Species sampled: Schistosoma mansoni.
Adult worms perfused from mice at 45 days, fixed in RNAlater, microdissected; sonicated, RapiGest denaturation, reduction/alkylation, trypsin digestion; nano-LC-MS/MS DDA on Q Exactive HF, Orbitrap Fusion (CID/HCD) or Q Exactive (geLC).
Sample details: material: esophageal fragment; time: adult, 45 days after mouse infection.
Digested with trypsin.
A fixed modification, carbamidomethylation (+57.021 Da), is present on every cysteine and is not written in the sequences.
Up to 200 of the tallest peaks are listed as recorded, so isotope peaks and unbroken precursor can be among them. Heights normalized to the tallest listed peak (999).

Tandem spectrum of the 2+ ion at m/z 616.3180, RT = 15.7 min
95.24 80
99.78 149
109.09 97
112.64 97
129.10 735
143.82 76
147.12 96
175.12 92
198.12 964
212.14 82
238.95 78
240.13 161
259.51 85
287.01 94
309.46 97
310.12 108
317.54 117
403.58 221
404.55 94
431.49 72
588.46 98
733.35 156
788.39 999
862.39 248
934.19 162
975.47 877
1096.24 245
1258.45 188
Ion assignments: [(175.12, "y1 +R"), (733.35, "y6"), (862.39, "y7 +E"), (975.47, "y8 +I"), (240.13, "b2-NH3")]
Rank 1: KQIEEQEATR
Probability correct: 0.90
Not ruled out: n/a
Formula: C50H86N16O20 | Bond coverage: 4 of 9 | Order taken from the database: K1-Q2, E5-T9